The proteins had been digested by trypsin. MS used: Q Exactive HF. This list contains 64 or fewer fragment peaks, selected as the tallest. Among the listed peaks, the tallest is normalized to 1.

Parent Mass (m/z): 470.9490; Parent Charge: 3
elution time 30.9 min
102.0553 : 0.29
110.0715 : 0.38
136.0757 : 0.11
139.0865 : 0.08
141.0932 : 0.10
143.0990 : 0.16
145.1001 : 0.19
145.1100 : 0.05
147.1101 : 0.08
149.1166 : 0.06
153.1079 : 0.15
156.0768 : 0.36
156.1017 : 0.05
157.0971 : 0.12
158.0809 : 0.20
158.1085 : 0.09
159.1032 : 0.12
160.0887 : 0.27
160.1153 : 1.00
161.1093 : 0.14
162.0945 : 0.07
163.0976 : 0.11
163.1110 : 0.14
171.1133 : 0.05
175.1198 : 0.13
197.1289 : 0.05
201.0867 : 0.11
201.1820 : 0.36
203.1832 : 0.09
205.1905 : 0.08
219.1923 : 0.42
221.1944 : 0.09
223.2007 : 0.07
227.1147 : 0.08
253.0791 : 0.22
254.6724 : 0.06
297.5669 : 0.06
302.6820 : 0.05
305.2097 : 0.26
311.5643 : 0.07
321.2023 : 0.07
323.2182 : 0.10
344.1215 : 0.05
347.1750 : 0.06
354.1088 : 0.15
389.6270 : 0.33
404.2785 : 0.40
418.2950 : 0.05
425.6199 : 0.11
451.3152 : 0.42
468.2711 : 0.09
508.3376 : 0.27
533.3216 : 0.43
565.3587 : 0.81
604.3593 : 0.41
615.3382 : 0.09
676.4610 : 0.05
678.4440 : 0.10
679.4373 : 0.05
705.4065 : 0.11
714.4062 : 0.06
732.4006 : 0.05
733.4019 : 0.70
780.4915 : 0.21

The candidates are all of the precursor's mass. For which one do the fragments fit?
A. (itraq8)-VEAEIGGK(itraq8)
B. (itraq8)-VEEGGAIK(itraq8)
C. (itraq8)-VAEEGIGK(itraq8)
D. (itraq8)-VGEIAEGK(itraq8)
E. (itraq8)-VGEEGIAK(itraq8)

Chosen: A ((itraq8)-VEAEIGGK(itraq8)). Tally of matched b and y ions: 9 for A, 3 for B, 7 for C, 4 for D and 2 for E.

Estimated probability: 0.99
Assigned peaks: {"565.36": "y3", "733.40": "b4", "533.32": "b2", "451.32": "y1", "604.36": "b3", "404.28": "b1", "102.06": "immonium E", "508.34": "y2", "305.21": "intact tag", "705.41": "a4", "678.44": "y4", "254.67": "y2++"}